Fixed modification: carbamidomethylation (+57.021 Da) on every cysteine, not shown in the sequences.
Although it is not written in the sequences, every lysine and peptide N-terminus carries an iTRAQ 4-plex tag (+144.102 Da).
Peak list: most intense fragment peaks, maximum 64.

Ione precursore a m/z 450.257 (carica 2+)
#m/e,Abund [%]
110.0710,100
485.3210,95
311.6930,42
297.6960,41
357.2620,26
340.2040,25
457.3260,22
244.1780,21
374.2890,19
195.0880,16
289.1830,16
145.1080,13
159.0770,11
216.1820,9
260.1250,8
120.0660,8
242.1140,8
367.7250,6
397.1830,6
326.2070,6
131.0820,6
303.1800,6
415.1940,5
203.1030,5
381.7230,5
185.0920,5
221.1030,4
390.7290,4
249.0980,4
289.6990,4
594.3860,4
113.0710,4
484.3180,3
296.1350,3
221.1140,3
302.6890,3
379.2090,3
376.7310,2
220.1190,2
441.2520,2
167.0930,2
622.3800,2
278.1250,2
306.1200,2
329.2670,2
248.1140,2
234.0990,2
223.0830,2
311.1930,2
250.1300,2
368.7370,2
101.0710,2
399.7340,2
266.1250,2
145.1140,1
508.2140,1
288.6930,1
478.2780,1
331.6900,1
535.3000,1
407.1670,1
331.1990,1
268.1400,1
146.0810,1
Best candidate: VLQHGTT
Chance of being right: 0.99
Modified residues: only the fixed ones; Elemental formula: C36[13C]3H66N11[15N]O12; Theoretical neutral mass: 898.4994 Da; Precursor neutral mass: 898.499 Da; Residues the ladder does not order: none
Fragment ions: {"imm. Q": 101.0710, "imm. H": 110.0710, "y1": 120.0660, "internal GT-CO": 131.0820, "whole tag": 145.1080, "internal GT": 159.0770, "internal HG-CO": 167.0930, "internal HG": 195.0880, "y2-H2O": 203.1030, "a1": 216.1820, "y2": 221.1140, "b1": 244.1780, "y3-H2O": 260.1250, "internal QH": 266.1250, "internal HGT-H2O": 278.1250, "internal HGT": 296.1350, "b4-H2O++": 302.6890, "b4-NH3++": 303.1800, "b4++": 311.6930, "a2": 329.2670, "b5-H2O++": 331.1990, "b5-NH3++": 331.6900, "b5++": 340.2040, "b2": 357.2620, "internal LQH": 379.2090, "b6-H2O++": 381.7230, "b6++": 390.7290, "y4-H2O": 397.1830, "y4": 415.1940, "precursor-H2O++": 441.2520, "a3": 457.3260, "b3": 485.3210, "a4": 594.3860, "b4": 622.3800}

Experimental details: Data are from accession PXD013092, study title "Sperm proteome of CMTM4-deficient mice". Sample: Mus musculus. The sample: material: sperm; itraq mix: Cmtm4 knockout and wild type. Proteins were digested with trypsin. Tandem mass spectra were obtained on Q Exactive.